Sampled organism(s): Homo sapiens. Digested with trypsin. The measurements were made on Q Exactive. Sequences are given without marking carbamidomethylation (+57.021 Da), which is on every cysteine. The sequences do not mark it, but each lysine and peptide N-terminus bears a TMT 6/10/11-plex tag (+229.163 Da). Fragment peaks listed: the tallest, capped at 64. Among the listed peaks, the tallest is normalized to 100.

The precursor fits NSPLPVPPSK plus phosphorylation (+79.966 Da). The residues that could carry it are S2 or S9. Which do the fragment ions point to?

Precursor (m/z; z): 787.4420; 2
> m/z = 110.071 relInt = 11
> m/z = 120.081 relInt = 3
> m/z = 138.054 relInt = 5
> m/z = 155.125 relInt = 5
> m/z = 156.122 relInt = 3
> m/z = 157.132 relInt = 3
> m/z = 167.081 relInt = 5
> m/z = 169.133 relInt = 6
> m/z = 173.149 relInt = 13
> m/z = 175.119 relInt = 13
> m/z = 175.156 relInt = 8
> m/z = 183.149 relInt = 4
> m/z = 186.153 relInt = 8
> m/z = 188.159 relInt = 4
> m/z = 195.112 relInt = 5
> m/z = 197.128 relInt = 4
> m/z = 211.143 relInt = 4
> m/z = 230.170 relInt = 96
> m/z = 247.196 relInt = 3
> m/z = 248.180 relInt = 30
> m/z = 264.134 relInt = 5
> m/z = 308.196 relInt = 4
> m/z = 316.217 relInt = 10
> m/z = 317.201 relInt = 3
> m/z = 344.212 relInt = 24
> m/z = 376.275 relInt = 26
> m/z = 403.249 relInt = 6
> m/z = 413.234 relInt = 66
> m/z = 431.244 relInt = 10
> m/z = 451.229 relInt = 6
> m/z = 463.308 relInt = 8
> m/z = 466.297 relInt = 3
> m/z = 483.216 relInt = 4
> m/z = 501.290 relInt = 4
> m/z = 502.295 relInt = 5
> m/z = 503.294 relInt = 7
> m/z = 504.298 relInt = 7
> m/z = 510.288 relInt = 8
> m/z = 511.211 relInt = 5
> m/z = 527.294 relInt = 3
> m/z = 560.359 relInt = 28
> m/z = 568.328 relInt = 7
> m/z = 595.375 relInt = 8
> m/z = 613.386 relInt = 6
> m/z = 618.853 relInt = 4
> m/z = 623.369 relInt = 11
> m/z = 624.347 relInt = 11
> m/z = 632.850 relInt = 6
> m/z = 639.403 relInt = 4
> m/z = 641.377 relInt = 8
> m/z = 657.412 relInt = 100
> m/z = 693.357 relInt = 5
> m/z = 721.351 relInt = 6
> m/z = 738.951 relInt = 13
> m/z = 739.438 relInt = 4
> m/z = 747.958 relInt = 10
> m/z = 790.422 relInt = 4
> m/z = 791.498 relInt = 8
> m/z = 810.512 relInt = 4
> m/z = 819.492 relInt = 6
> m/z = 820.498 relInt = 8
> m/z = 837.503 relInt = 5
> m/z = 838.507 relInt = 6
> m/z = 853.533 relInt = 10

The residue carrying it is S2: NS(ph)PLPVPPSK. S2 accounts for y(3) at 560.359, y(4) at 657.412 and y(6) at 853.533, which S9 cannot do.

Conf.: 99%
Marked peaks: 657.412 -> y(4) | 230.170 -> intact tag | 413.234 -> b(2)-H3PO4 | 560.359 -> y(3) | 376.275 -> y(1) | 344.212 -> b(1) | 623.369 -> b(4)-H3PO4 | 853.533 -> y(6) | 316.217 -> a(1) | 463.308 -> y(2) | 510.288 -> b(3)-H3PO4 | 721.351 -> b(4) | 169.133 -> internal PV-CO | 819.492 -> b(6)-H3PO4 | 511.211 -> b(2) | 693.357 -> a(4) | 195.112 -> internal PP | 308.196 -> internal PLP | 211.143 -> internal PL | 483.216 -> a(2) | 639.403 -> y(4)-H2O | 183.149 -> internal PL-CO | 197.128 -> internal PV